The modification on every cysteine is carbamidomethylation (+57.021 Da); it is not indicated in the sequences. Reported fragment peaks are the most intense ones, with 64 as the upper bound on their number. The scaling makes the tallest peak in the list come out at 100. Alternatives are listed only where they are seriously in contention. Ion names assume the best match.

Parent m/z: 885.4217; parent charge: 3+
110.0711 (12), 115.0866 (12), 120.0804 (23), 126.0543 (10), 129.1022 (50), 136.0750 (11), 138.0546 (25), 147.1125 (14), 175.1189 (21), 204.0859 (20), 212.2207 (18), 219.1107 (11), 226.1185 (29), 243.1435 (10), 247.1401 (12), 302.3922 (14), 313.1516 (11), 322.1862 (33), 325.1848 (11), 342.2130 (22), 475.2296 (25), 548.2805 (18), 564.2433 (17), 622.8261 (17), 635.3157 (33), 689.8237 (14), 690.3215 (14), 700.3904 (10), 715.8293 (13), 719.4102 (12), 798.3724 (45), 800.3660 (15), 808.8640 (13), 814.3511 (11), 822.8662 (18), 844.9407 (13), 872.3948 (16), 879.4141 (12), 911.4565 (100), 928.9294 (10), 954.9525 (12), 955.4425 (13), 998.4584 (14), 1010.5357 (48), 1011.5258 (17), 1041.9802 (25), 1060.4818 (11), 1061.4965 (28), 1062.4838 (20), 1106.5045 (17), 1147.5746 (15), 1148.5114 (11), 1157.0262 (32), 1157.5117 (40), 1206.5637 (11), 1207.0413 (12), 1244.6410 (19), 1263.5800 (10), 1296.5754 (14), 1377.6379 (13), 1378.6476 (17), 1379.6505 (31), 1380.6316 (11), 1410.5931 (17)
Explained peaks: y(7) (911.46), y(8) (1010.54), y(6) (798.37), y(21)++ 13C (1157.51), y(2) (322.19), y(5) (635.32), y(21)++ (1157.03), y(3)++ (226.12), y(19)++ (1041.98), imm. F (120.08), b(3) (342.21), y(1) (175.12), y(10) (1244.64), b(16)++ (822.87), y(4) (548.28), y(20)++ (1106.50), b(14) (1410.59), y(10)++ (622.83), y(8) 13C (1011.53), b(17)++ (872.39), y(9) (1147.57), y(18)++ (998.46), b(13) (1296.58), y(17)++ 13C (955.44), imm. H (110.07), precursor-H2O+++ (879.41), y(17)++ (954.95), y(21)-NH3++ (1148.51), b(16)-NH3++ (814.35), y(22)++ (1206.56), imm. Y (136.08), b(3)-NH3 (325.18), b(2) (243.14), b(18)++ (928.93), y(23)++ (1263.58)
Suggested sequence: KNVTESSSFSGGDNPHVLYSPEFR (firm, 99%)
PTMs: none
Molecular formula: C116H172N32O40
Monoisotopic mass: 2653.2409 Da
Matched intensity: 61%
Bond coverage: 18 of 23
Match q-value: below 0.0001
Source protein: Myelin-associated glycoprotein (Mag, P20917)
Observed mass: 2653.243 Da
Stretches of unproven order: S8-D13

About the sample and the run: The study's record names Mus musculus and Rattus norvegicus. Digest: trypsin. Peptide fragmentation: HCD.